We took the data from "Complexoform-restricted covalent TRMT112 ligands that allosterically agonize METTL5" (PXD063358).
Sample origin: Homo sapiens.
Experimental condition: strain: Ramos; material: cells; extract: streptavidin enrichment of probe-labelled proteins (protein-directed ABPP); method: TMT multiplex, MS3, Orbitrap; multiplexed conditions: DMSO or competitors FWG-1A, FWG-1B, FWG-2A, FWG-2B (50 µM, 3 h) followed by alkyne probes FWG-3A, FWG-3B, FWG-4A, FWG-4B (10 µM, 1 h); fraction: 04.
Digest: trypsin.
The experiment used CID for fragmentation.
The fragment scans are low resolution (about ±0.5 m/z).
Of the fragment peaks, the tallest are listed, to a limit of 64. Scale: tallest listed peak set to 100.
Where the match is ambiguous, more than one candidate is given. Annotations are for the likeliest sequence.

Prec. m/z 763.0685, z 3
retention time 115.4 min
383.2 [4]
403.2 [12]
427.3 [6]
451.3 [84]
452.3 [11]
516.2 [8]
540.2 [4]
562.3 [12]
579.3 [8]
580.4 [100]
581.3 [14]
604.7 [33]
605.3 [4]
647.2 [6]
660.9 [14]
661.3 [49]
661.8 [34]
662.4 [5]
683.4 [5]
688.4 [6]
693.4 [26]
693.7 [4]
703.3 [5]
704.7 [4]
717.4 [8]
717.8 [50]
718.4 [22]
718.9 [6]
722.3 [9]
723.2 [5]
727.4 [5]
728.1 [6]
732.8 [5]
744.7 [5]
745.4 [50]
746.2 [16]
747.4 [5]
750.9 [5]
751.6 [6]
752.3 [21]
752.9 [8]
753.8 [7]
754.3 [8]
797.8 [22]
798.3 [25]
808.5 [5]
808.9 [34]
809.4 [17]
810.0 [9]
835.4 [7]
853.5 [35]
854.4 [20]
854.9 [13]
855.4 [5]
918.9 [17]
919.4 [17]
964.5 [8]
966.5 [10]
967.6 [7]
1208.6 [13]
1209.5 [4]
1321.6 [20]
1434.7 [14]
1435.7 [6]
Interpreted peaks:
y1 +K[+304.2071]	451.3
y2 +E	580.4
y3 +L	693.4
y4 +C[+57.0215]	853.5
y4^2	427.3
y5 +L	966.5
y9^2	727.4
b4	722.3
b6 +LE	964.5
b8 +DE	1208.6
b9 +I	1321.6
b9^2	661.3
b10 +L	1434.7
b10^2	717.8
b11^2 +C[+57.0215]	798.3
b12^2 +L	854.9
b13^2 +E	919.4
y2-18	562.3
b8^2 or y7^2	604.7
y1+i	452.3
y2+i	581.3
b4+i	723.2
y5+i	967.6
b8+i	1209.5
Sequences that fit:
- [+304.2071]-SNSELEDEILC[+57.0215]LEK[+304.2071], 99%
Molecular formula: C85[13C]14H165N19[15N]4O35S; Monoisotopic mass: 2286.1910 Da; Share of listed intensity explained: 56%; Measured neutral mass: 2286.184 Da